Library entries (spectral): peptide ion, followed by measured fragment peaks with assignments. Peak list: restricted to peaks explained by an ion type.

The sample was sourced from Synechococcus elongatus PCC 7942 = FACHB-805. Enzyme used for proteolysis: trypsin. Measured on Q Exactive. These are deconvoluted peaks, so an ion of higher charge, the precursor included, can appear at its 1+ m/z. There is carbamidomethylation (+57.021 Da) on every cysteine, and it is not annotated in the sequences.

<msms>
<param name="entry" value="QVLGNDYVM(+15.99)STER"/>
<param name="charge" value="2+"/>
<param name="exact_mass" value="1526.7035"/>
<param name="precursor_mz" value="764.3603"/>
<mzs>136.0755 175.1186 200.1391 210.1230 211.1079 228.1335 285.1565 323.2079 324.1941 341.2212 405.2061 492.2393 575.2803 610.2796 639.2762 738.3403 901.4067 1016.4333 1123.5063 1187.4993 1236.5865 1300.5781</mzs>
<intensities>10.4 20.6 100.0 28.1 4.2 44.6 4.3 12.2 5.9 7.1 7.6 7.6 10.0 6.4 25.6 10.7 9.1 7.8 21.5 31.2 24.9 30.2</intensities>
<ion>"immonium Y" "y1" "a2" "b2-H2O" "b2-NH3" "b2" "internal LGN" "b3-H2O" "b3-NH3" "b3" "y3" "y4" "y5-CH4SO" "b6-NH3" "y5" "y6" "y7" "y8" "b10" "y10" "y11-CH4SO" "y11"</ion>
</msms>
Probability correct: 99%

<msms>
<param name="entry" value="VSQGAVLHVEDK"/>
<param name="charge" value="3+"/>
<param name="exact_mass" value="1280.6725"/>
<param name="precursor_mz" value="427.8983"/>
<mzs>110.0716 129.1024 130.0863 147.1128 159.1126 187.1078 262.1400 273.1169 350.2193 373.1715 391.1831 490.2506 627.3088 740.3934 839.4597 967.5248</mzs>
<intensities>58.2 100.0 68.4 97.7 57.0 32.0 52.8 27.2 24.7 23.7 24.3 33.3 58.6 48.5 28.2 25.4</intensities>
<ion>"immonium H" "y1-H2O" "y1-NH3" "y1" "a2" "b2" "y2" "internal SQG" "internal VLH" "y3-H2O" "y3" "y4" "y5" "y6" "y7" "y9"</ion>
</msms>
Probability correct: 99%

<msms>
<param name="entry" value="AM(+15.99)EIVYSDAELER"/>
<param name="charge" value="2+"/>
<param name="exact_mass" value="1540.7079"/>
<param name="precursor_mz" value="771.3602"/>
<mzs>136.0752 155.0815 158.0941 175.1191 219.0800 277.0842 284.1222 348.1227 417.2493 433.2138 461.2070 560.2776 617.3207 819.3820 982.4448 1081.5142 1194.5909 1323.6517</mzs>
<intensities>21.1 20.6 5.3 25.8 72.7 6.9 7.4 66.1 7.1 13.3 28.5 9.7 15.4 20.4 79.2 100.0 9.8 9.8</intensities>
<ion>"immonium Y" "b2-CH4SO" "y1-NH3" "y1" "b2" "internal M(+15.99)E" "b3-CH4SO" "b3" "y3" "a4" "b4" "b5" "y5" "y7" "y8" "y9" "y10" "y11"</ion>
</msms>
Probability correct: 99%